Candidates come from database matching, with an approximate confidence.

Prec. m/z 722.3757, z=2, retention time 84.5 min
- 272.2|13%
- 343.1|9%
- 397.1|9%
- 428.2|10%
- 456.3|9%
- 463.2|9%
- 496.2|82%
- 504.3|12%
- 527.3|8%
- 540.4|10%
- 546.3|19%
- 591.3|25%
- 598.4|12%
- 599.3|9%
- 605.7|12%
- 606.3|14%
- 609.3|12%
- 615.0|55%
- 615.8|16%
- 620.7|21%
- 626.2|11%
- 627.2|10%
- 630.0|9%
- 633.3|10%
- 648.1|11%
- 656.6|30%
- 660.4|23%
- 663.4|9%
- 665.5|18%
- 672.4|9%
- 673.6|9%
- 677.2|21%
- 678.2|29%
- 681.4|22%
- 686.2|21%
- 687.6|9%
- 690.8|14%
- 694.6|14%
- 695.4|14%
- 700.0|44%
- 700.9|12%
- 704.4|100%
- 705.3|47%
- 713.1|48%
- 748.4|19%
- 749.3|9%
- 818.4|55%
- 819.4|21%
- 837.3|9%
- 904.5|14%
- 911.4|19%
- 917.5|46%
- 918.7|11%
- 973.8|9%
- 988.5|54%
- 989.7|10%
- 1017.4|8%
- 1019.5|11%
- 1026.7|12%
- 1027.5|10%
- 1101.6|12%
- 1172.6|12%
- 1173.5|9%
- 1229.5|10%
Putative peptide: IDNLAVNLSNENK 99%
Modified residues: none; Calculated monoisotopic mass: 1442.7365 Da; Bonds covered: 7 of 12; Cleavage: one end was not made by the enzyme
Assigned peaks: 704.4 y6, 818.4 y7, 988.5 y9, 713.1 parent-H2O^2, 705.3 y6+i, 917.5 y8, 591.3 y5, 819.4 y7+i, 609.3 b6-NH3, 504.3 y4, 1101.6 y10, 598.4 a6, 918.7 y8+i, 989.7 y9+i, 456.3 b4, 343.1 b3, 527.3 b5

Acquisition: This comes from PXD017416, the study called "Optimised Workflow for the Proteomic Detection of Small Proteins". Sample details: organism: Bacillus subtilis; strain: 168 trp+; material: cells; extract: Arg-C digest; method: LTQ Orbitrap Elite, CID. The experiment used CID for fragmentation. Fragment masses are of low resolution, good to about 0.5 m/z.